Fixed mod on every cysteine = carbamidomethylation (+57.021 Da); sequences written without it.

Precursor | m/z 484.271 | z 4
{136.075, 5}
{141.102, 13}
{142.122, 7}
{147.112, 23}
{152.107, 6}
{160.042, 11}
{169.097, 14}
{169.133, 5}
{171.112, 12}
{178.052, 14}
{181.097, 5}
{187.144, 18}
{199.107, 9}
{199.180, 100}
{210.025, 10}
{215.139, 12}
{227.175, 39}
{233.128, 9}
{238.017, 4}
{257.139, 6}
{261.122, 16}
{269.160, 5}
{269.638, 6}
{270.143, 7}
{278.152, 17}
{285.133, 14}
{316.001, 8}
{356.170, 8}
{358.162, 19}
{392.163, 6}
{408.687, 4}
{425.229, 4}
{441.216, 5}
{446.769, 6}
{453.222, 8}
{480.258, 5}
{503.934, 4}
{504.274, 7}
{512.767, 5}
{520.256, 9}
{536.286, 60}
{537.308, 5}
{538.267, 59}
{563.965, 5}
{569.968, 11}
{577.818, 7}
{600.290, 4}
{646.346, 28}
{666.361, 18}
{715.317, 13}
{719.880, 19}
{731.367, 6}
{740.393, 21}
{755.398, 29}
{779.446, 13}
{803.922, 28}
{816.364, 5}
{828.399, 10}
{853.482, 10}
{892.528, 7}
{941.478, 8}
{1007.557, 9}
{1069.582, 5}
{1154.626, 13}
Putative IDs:
1. LLTPAFHFDILKPYMK, 0.99
Modifications: none
Chemical formula: C95H144N20O21S
Calculated mass: 1933.0536 Da
Matched intensity: 80%
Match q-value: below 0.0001
Protein: Ultra-long-chain fatty acid omega-hydroxylase (CYP4F22, Q6NT55)
Taxon: Homo sapiens
Neutral mass: 1933.055 Da
Residues the ladder does not order: none
Peak identities:
136.075 immonium Y
141.102 int(PA-CO)
147.112 y_1
169.097 int(PA)
171.112 int(TP-CO)
181.097 int(TP-H2O)
187.144 int(LT-CO)
199.107 int(TP)
199.180 a_2
215.139 int(LT)
227.175 b_2
233.128 int(PY-CO)
257.139 int(FH-CO)
261.122 int(PY)
269.638 y_4²⁺
270.143 int(TPA)
278.152 y_2
285.133 int(FH)
356.170 int(AFH)
392.163 int(PYM)
441.216 y_3
446.769 y_7²⁺
453.222 int(PAFH)
480.258 y_11³⁺
503.934 y_12³⁺
512.767 b_9-H2O²⁺
520.256 y_4-H2O
536.286 y_13³⁺
538.267 y_4
569.968 y_14³⁺
577.818 y_9²⁺
600.290 int(PAFHF)
646.346 y_10²⁺
666.361 y_5
715.317 int(PAFHFD)
719.880 y_11²⁺
755.398 y_12²⁺
779.446 y_6
803.922 y_13²⁺
892.528 y_7
1007.557 y_8
1154.626 y_9

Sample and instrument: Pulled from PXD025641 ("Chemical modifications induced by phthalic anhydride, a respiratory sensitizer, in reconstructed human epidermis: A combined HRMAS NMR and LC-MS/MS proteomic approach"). The sample was sourced from Homo sapiens. Conditions of this sample: material: reconstructed human epidermis. The peptides result from digestion with trypsin. The spectra were recorded on Q Exactive HF.